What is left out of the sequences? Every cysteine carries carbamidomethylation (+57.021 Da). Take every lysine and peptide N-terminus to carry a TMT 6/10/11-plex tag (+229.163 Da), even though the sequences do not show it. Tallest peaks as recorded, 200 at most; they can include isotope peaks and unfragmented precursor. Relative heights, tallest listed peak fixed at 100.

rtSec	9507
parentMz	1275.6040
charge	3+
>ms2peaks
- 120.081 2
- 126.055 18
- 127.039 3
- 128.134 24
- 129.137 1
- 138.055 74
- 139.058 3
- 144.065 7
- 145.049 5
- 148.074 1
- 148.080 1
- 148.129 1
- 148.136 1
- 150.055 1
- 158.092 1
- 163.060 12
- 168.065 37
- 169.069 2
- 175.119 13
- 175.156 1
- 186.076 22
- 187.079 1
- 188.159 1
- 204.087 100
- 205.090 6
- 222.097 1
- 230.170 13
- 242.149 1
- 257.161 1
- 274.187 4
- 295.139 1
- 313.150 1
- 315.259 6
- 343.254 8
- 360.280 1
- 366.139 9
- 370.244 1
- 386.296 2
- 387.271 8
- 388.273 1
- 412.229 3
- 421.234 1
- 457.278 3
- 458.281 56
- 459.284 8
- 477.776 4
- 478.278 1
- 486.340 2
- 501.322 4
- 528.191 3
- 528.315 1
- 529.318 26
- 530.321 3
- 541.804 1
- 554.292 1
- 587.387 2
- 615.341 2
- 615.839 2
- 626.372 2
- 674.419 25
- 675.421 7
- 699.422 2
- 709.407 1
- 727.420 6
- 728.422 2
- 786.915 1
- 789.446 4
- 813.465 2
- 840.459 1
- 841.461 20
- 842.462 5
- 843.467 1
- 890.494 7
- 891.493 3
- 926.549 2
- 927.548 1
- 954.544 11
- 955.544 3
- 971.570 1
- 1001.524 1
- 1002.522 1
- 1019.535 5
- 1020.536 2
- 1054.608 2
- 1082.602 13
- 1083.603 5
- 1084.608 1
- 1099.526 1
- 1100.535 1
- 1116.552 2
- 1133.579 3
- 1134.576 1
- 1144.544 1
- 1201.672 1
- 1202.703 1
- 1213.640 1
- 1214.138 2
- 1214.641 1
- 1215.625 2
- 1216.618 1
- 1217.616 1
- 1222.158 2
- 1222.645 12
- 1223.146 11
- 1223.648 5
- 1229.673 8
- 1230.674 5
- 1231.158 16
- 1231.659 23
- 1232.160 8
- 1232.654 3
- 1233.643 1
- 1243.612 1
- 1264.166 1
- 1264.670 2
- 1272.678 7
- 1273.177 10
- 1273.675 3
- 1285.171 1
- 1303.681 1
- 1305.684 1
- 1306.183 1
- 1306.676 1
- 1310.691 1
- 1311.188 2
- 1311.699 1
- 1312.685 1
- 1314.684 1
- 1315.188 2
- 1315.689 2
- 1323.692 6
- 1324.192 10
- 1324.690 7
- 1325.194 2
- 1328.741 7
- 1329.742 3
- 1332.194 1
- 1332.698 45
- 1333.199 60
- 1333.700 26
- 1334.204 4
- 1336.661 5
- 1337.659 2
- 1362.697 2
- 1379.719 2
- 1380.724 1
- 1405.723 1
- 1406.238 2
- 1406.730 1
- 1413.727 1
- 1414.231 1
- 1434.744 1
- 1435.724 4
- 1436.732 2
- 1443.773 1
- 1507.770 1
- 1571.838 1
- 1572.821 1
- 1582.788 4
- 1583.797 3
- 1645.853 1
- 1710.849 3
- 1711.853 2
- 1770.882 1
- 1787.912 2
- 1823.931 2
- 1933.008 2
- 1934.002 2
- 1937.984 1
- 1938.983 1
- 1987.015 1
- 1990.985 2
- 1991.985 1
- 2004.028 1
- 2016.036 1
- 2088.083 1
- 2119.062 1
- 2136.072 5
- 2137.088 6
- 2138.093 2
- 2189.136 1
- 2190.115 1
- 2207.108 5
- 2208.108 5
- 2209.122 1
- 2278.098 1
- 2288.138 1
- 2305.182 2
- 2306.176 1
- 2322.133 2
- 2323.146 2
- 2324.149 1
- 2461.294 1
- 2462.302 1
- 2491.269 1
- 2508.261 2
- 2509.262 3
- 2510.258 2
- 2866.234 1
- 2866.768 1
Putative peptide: LDAPTNLQFVN[+1362.4808]ETDSTVLVR at M+1
Certainty: high, 90%
Modifications: an N-glycan of composition HexNAc2Hex5Fuc1 on N11 | Monoisotopic mass: 3822.7871 Da | Explained intensity: 75% | Cleavages seen: 19 of 19 | Taxon: Homo sapiens | Precursor neutral mass: 3823.790 Da (M+1 peak)
Fragment annotation:
204.087 HexNAc
138.055 HexNAc fragment
1333.199 Y1++ isotope
458.281 b2
1332.698 Y1++
168.065 HexNAc-2H2O
529.318 b3
1333.700 Y1++ 2nd isotope
674.419 y6
128.134 tag reporter
1231.659 Y0++ isotope
186.076 HexNAc-H2O
841.461 b6
1231.158 Y0++
230.170 cleaved tag
175.119 y1
1082.602 b8
954.544 b7
366.139 HexHexNAc
1232.160 Y0++ 2nd isotope
1229.673 b9
343.254 b1
459.284 b2 isotope
387.271 y3
1328.741 b10
144.065 HexNAc fragment
675.421 y6 isotope
890.494 y8
727.420 b5
205.090 HexNAc isotope
315.259 a1
1019.535 y9
1083.603 b8 isotope
1230.674 b9 isotope
842.462 b6 isotope
1334.204 Y1++ 3rd isotope
789.446 y7
501.322 a3
274.187 y2
1329.742 b10 isotope
139.058 HexNAc fragment isotope
530.321 b3 isotope
955.544 b7 isotope
528.191 Hex2HexNAc
1133.579 y10
891.493 y8 isotope
1232.654 Y0++ 3rd isotope
926.549 a7
486.340 y4
169.069 HexNAc-2H2O isotope
813.465 a6
1787.912 b14
587.387 y5
1379.719 y12
1362.697 y12-NH3
1215.625 y11-NH3
1933.008 y17
1020.536 y9 isotope
626.372 b4
120.081 F immonium
1116.552 y10-NH3
699.422 a5
1054.608 a8
728.422 b5 isotope
1934.002 y17 isotope
2462.302 Y0 isotope
1001.524 y9-H2O
1405.723 Y1+Fuc++
2119.062 y19
388.273 y3 isotope
2004.028 y18
370.244 y3-NH3
1201.672 a9
709.407 b5-H2O
843.467 b6 2nd isotope
158.092 y1-NH3
2461.294 Y0
257.161 y2-NH3
1770.882 b14-NH3
1380.724 y12 isotope
1507.770 y13
313.150 PTN internal
1134.576 y10 isotope
242.149 LQ internal
554.292 PTNLQ internal
1002.522 y9-H2O isotope
187.079 HexNAc-H2O isotope
1084.608 b8 2nd isotope
927.548 a7 isotope
129.137 tag reporter
295.139 PTN-H2O internal

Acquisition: Sample origin: Homo sapiens. Conditions of this sample: material: lung tissue; clinical group: never-smoker lung adenocarcinoma without EGFR or ALK alteration; extract: tryptic peptides, high-pH reversed-phase fraction, global proteome; fraction: 8. Enzyme used for proteolysis: trypsin. The peptide ions were fragmented by HCD; the mass spectrometer was Q Exactive.